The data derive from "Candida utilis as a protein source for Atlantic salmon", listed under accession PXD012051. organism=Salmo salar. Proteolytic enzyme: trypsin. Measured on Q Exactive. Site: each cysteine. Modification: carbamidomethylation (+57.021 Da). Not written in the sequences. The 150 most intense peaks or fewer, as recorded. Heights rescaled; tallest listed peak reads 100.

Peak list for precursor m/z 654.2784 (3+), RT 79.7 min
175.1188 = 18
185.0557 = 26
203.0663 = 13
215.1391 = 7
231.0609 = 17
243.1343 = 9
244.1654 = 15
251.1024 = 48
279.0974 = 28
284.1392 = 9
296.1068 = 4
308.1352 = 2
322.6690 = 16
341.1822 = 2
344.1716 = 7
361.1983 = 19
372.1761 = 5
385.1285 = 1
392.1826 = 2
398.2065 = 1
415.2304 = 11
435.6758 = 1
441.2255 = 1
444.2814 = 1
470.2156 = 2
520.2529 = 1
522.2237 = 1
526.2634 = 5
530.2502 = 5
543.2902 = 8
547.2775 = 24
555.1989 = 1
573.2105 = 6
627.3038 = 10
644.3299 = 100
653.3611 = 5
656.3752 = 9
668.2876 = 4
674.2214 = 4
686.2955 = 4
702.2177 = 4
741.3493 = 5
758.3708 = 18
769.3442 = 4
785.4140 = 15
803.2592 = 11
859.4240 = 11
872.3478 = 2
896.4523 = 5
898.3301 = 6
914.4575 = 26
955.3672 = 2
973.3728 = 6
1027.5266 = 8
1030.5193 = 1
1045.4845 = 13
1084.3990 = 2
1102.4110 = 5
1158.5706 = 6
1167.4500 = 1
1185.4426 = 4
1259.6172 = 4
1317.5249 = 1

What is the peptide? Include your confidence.
DDSCSHTLGETNPWWR, almost certain

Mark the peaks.
175.1188  y1
203.0663  a2
215.1391  internal-TL
231.0609  b2
284.1392  internal-PW
322.6690  y4^2+
344.1716  y2-17
361.1983  y2
385.1285  internal-CSH
470.2156  internal-PWW
530.2502  y3-17
547.2775  y3
627.3038  y4-17
644.3299  y4
674.2214  a6
702.2177  b6
741.3493  y5-17
758.3708  y5
803.2592  b7
859.4240  y6
898.3301  b8-18
973.3728  b9
1045.4845  y8
1084.3990  b10-18
1102.4110  b10
1158.5706  y9
1185.4426  b11-18
1259.6172  y10

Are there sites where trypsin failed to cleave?
Missed sites: 0.

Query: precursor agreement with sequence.
Error -1.8 ppm vs. calculated m/z 654.2796.

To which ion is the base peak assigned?
Ion y4 is the peak at m/z 644.3299: the last 4 residues (PWWR), charge 1+.